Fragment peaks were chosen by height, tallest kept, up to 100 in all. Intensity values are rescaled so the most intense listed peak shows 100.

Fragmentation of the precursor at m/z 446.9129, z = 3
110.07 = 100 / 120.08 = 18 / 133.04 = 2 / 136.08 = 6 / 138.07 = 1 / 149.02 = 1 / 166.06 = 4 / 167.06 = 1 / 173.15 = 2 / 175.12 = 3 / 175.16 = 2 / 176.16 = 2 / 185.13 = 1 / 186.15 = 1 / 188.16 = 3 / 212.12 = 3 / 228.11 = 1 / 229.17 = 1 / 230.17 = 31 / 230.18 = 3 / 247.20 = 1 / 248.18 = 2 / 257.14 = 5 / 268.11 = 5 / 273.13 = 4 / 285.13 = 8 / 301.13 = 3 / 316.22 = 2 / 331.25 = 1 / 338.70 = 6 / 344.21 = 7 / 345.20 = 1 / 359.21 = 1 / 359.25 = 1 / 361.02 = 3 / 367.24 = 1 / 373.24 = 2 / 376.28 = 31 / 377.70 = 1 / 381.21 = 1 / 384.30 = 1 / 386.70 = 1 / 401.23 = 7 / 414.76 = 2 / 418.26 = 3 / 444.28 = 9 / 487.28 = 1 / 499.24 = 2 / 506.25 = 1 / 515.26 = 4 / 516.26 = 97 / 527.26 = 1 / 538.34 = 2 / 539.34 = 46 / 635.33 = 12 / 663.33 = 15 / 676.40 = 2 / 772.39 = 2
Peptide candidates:
#1 [TMT6plex]-NGDFHYK[TMT6plex]: 99%
Mods: a TMT 6/10/11-plex tag on the N-terminus and a TMT 6/10/11-plex tag on K7
Elemental formula: C56[13C]8H93N13[15N]2O16
Calculated monoisotopic mass: 1337.7134 Da
Mass error: +2.6 ppm
Share of listed intensity explained: 84%
Backbone bonds with an ion: 6 of 6
Taxon: Homo sapiens
Observed mass: 1337.717 Da
Order not shown by the fragments: none
Fragment annotation: y1+ 376.28 | y2+ 539.34 | y3+ 676.40 | y3++ 338.70 | b1+ 344.21 | b2+ 401.23 | b3+ 516.26 | b4+ 663.33 | y1-NH3+ 359.25 | b3-NH3+ 499.24 | a1+ 316.22 | a2+ 373.24 | a4+ 635.33 | internal FH-CO 257.14 | internal HY-CO 273.13 | internal FH 285.13 | internal HY 301.13 | imm(H) 110.07 | imm(F) 120.08 | imm(Y) 136.08 | whole tag 230.17

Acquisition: The sample comes from Homo sapiens. Conditions of this sample: run type: fraction series; material: cells; fraction: 4. The protease here was trypsin. Mass spectrometer: Q Exactive HF. Fragmentation method: HCD.